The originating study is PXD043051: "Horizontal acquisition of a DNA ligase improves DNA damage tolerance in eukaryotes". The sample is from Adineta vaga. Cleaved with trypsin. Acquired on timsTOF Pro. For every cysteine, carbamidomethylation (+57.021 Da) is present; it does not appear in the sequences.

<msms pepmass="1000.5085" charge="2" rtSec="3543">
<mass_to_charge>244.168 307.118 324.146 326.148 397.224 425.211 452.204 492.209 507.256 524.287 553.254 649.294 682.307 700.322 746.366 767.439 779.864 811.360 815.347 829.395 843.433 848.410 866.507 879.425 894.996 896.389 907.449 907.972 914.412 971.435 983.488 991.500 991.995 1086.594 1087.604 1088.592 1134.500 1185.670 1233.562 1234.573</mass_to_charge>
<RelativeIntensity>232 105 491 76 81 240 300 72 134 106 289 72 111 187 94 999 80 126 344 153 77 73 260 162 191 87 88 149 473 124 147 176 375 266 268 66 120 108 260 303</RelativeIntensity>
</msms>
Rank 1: WHQTFDVGYVPNNVVPK (prob. 0.99)
Mods: none
Calculated mass: 1998.9952 Da
Cleavages seen: 13 of 16
Order taken from the database: P11-N13, P16-K17
Matched peaks: y(2) 244.168, b(2) 324.146, internal PNN 326.148, internal VPNN 425.211, b(3) 452.204, internal QTFD 492.209, internal PNNVV 524.287, b(4) 553.254, b(5)-H2O 682.307, b(5) 700.322, y(7) 767.439, b(13) 2+ 779.864, b(6) 815.347, b(14) 2+ 829.395, y(8) 866.507, b(7)-H2O 896.389, y(16) 2+ 907.449, b(7) 914.412, b(8) 971.435, parent-H2O 2+ 991.500, parent-NH3 2+ 991.995, y(10) 1086.594, y(10) M+1 1087.604, b(9) 1134.500, y(11) 1185.670, b(10) 1233.562, b(10) M+1 1234.573